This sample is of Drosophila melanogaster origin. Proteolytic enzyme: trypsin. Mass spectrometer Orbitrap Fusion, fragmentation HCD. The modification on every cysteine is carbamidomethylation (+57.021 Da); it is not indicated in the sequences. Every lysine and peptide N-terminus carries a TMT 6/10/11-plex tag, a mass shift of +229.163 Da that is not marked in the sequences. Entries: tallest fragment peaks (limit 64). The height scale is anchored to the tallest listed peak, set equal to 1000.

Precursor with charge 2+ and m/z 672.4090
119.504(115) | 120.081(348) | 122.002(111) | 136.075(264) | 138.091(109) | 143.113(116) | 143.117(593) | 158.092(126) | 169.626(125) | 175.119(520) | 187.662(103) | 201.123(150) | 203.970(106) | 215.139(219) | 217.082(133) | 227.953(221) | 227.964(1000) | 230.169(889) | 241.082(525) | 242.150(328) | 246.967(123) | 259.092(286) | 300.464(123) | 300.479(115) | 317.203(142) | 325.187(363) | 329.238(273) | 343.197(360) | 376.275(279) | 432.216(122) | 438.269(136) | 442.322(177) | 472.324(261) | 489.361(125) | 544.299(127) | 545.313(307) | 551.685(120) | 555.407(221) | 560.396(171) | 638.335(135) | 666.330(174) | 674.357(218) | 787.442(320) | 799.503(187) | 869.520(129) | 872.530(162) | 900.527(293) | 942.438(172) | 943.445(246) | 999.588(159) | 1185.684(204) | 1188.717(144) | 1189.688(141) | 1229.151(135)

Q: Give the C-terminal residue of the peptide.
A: Arginine (R).

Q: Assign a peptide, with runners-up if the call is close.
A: SIDELLVLGR - confident, 99%

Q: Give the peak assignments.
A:
175.119	y(1)
799.503	y(7)
317.203	b(1)
545.313	b(3)
674.357	b(4)
787.442	b(5)
900.527	b(6)
999.588	b(7)
158.092	y(1)-NH3
872.530	a(6)
230.169	tag ion

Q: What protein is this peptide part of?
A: RE23851p (CG11560-RA, B6IDV8), residues 284 to 293; the same sequence is also encoded elsewhere (other genes: 2).